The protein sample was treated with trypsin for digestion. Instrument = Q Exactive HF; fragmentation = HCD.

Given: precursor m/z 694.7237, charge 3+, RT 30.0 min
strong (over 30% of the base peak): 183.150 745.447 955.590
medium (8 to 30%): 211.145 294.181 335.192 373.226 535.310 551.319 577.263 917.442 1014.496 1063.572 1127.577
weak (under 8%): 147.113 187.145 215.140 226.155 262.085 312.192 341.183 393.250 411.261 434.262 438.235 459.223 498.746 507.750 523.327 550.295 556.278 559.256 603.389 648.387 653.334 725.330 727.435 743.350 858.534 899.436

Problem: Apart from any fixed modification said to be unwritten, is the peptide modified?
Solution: Yes. To report: oxidation on M3.

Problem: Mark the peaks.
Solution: 745.447 y7, 955.590 y9, 183.150 internal PL-CO, 211.145 internal PL, 535.310 y5, 1127.577 b10, 373.226 y7^2+, 551.319 internal PKDPL, 917.442 b8, 335.192 y3, 1014.496 b9, 294.181 internal PIT-H2O, 577.263 b5, 507.750 b9^2+, 438.235 internal PKDP, 312.192 internal PIT, 858.534 y8, 226.155 internal PK, 648.387 y6, 187.145 a2, 215.140 b2, 899.436 b8-H2O, 434.262 y4, 727.435 y7-H2O, 498.746 b9-H2O^2+, 262.085 internal M(+15.99)N, 411.261 internal PITV, 341.183 internal PKD, 147.113 y1, 559.256 b5-H2O, 459.223 b8^2+

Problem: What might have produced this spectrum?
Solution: LTM(+15.99)NTPKDPLPLPITVSTK (99%)

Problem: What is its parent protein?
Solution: Complement C3 (C3, A0A8M1FPW0, Ursus maritimus), residues 408 to 426; number of other genes with the same peptide: 1.

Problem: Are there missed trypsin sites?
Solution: No cut occurred after K7, so the count is 1.